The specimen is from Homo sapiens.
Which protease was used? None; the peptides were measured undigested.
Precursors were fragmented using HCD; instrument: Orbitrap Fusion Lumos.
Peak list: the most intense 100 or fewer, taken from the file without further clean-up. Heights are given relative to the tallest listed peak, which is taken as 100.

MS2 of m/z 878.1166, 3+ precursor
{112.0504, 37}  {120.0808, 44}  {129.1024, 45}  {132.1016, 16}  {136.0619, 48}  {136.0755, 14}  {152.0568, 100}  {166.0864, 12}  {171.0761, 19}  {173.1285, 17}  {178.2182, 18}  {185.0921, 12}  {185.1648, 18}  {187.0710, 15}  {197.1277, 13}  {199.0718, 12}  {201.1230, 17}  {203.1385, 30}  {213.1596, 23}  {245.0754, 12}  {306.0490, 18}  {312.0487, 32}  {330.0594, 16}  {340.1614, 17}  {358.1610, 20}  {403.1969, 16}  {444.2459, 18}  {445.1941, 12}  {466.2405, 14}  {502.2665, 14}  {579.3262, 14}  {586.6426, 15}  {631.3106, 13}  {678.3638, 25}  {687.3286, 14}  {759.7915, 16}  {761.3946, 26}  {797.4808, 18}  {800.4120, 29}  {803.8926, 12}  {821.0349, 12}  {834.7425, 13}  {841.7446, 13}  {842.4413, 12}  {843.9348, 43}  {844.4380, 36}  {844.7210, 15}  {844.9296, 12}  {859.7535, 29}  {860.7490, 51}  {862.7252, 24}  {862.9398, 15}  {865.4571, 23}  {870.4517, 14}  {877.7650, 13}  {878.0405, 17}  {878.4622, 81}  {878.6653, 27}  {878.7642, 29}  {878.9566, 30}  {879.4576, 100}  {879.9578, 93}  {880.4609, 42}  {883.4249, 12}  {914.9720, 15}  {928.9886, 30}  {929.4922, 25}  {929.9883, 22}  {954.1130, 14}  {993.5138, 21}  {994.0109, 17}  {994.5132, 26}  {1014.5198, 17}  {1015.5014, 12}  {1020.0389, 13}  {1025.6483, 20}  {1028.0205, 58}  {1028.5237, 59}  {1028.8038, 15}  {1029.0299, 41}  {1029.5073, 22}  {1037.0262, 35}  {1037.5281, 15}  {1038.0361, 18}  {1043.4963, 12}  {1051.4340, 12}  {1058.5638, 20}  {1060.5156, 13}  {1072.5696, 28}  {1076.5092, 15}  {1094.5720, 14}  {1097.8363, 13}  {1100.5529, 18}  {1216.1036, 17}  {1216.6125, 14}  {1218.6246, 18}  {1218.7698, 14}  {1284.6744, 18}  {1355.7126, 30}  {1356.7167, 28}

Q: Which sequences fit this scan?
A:
- SDKLNEINEKIAPSFAVESIEDAL (prob. 99%)

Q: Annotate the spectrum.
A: immonium F (120.0808); y1 (132.1016); b3^2+ (166.0864); y2 (203.1385); internal IED (358.1610); internal APSF (403.1969); b4 (444.2459); internal SIED (445.1941); internal PSFAV (502.2665); internal PSFAVE (631.3106); b12^2+ (678.3638); b6 (687.3286); b14-H2O^2+ (761.3946); b7 (800.4120); b15^2+ (843.9348); b15^2+ 13C (844.4380); b16-H2O^2+ (870.4517); b17^2+ (928.9886); b17^2+ 13C (929.4922); b17^2+ 13C2 (929.9883); b18^2+ (993.5138); b18^2+ 13C (994.0109); b18^2+ 13C2 (994.5132); a9 (1015.5014); b19-H2O^2+ (1028.0205); b19-H2O^2+ 13C (1028.5237); b19-H2O^2+ 13C2 (1029.0299); y19-NH3^2+ (1029.5073); b19^2+ (1037.0262); b19^2+ 13C (1037.5281); b19^2+ 13C2 (1038.0361); b9 (1043.4963); b11 (1284.6744); b12 (1355.7126); b12 13C (1356.7167)

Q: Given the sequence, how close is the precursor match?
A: Theory gives m/z 878.1166; the error is then 0.0 ppm.

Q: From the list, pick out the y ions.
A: y1 and y2.

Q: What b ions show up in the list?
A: b3, b4, b6, b7, b9, b11, b12, b15, b17, b18 and b19.